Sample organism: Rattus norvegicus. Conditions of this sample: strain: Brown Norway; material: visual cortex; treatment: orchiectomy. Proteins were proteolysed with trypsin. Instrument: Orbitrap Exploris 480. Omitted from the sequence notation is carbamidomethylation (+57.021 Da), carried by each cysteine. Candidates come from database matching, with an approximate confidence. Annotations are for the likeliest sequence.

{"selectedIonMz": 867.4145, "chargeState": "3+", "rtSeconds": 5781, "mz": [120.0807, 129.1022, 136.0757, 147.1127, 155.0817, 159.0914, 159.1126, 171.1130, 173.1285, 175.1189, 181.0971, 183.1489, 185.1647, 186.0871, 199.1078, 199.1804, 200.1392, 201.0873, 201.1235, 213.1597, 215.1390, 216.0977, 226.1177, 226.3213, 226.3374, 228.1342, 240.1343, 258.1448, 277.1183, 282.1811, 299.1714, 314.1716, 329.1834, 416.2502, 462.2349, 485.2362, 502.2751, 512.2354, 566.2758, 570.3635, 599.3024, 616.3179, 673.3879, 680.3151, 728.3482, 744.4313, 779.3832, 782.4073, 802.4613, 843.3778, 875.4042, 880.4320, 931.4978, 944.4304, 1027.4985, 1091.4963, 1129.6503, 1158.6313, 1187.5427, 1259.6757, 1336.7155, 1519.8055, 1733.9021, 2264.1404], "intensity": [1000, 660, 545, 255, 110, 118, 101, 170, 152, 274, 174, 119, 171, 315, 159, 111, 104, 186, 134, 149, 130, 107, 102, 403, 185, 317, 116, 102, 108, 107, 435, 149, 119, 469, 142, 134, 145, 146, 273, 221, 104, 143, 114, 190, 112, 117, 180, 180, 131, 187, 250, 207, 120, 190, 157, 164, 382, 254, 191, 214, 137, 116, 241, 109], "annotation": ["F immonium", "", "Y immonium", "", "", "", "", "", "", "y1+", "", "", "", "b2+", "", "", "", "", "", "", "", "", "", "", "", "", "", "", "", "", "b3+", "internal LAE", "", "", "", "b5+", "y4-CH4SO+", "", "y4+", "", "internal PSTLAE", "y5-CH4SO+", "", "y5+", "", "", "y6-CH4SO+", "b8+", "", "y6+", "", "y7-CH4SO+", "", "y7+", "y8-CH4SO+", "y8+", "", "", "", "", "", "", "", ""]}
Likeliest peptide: NAIGEPTVPSTLAEEFTYNPFM(+15.99)R [90%]
Mods: oxidation on M22
Calculated mass: 2599.2265 Da
Precursor error: -1.8 ppm
Explained intensity: 38%
Bond coverage: 10 of 22
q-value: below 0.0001
Organism: Rattus norvegicus